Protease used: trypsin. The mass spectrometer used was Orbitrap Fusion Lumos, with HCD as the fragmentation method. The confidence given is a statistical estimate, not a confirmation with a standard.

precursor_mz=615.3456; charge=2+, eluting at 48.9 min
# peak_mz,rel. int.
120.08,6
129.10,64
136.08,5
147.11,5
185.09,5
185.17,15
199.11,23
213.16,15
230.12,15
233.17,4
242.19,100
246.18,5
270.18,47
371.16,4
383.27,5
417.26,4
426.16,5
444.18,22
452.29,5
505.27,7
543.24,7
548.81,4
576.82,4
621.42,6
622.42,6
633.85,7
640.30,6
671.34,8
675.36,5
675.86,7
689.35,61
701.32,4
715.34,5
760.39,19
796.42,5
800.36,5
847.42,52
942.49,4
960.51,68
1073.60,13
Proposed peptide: [Carbamidomethyl]-VLISAPSGSDVK
Confidence: 80%
Also possible: something else (prob. 20%)
Measured neutral mass: 1228.677 Da
Peak identities: 129.10 is a1; 147.11 is y1; 185.09 is int. PS; 242.19 is a2; 246.18 is y2; 270.18 is b2; 383.27 is b3; 444.18 is int. PSGSD; 452.29 is b4-H2O; 505.27 is y5; 543.24 is int. PSGSDV; 671.34 is y7-H2O; 689.35 is y7; 760.39 is y8; 847.42 is y9; 942.49 is y10-H2O; 960.51 is y10; 1073.60 is y11